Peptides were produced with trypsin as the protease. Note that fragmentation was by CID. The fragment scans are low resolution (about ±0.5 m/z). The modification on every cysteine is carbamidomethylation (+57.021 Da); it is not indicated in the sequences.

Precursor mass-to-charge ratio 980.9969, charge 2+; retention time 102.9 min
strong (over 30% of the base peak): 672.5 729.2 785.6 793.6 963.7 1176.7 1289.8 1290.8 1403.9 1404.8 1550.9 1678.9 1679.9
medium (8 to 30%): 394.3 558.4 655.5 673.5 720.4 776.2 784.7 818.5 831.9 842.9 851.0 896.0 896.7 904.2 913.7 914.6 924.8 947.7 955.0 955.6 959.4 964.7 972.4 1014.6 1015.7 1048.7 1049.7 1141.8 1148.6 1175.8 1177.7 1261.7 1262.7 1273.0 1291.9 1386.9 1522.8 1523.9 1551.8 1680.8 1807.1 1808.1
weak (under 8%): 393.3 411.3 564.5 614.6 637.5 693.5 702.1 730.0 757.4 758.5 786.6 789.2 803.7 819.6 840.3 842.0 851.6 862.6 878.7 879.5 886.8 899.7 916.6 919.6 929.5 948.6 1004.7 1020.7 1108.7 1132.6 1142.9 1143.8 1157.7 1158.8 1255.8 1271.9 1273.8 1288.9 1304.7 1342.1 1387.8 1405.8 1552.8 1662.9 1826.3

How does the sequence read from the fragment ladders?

The precursor, m/z 980.9969 with charge state 2+, has neutral mass 1959.979 Da.

The y ions, taken from the C-terminus, build up from water plus a proton (19.018):
y? 411.3: +392.3 = a gap (residues unknown)
y? 558.4: +147.1 = F
y? 672.5: +114.1 = N
y? 785.6: +113.1 = L/I
y? 913.7: +128.1 = K/Q
y? 1014.6: +100.9 = T
y? 1143.8: +129.2 = E
From the end of the y ladder to the whole peptide (MH+): 817.2 = a gap (residues unknown)

b-ion series, N-terminus onward, starting at 1.007 (a proton):
b? 818.5: +817.5 = a gap (residues unknown)
b? 947.7: +129.2 = E
b? 1048.7: +101.0 = T
b? 1176.7: +128.0 = K/Q
b? 1289.8: +113.1 = L/I
b? 1403.9: +114.1 = N
b? 1550.9: +147.0 = F
b? 1678.9: +128.0 = K/Q
b? 1807.1: +128.2 = K/Q
From the end of the b ladder to the whole peptide (MH+, less water): 135.9 = a gap (residues unknown)

Putting the steps together: <817.5>ET(K/Q)LNF(K/Q)(K/Q)<135.9>. This is not a full sequence. Each L may be isoleucine.

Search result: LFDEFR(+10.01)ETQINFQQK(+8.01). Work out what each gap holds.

The gap of 817.5 is LFDEFR(+10.01), calculated 817.400.
The gap of 135.9 is K(+8.01), calculated 136.109.
Its calculated mass is 1959.981 Da, and the precursor gives 1959.979.

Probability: 0.99
Peak assignments: 793.6 [y12++] | 1289.8 [b10] | 1290.8 [b10 isotope] | 1176.7 [b9] | 1678.9 [b13] | 729.2 [y11++] | 1403.9 [b11] | 672.5 [y5] | 1679.9 [b13 isotope] | 1550.9 [b12] | 785.6 [y6] | 1404.8 [b11 isotope] | 1551.8 [b12 isotope] | 558.4 [y4] | 1177.7 [b9 isotope] | 972.4 [p-H2O++] | 784.7 [y12-H2O++] | 1048.7 [b8] | 851.0 [y13++] | 394.3 [y3-NH3] | 776.2 [b12++] | 947.7 [b7] | 673.5 [y5 isotope] | 818.5 [b6] | 1049.7 [b8 isotope] | 1808.1 [b14 isotope] | 913.7 [y7] | 904.2 [b14++] | 1807.1 [b14] | 1014.6 [y8] | 655.5 [y10++ or y5-NH3] | 1522.8 [a12] | 896.7 [y7-NH3] | 1386.9 [b11-NH3] | 924.8 [y14++] | 1015.7 [y8 isotope] | 919.6 [a7] | 819.6 [b6 isotope] | 1158.8 [b9-H2O] | 1387.8 [b11-NH3 isotope] | 411.3 [y3] | 948.6 [b7 isotope] | 393.3 [y3-H2O] | 786.6 [y6 isotope] | 1143.8 [y9] | 1020.7 [a8] | 1271.9 [b10-H2O] | 929.5 [b7-H2O]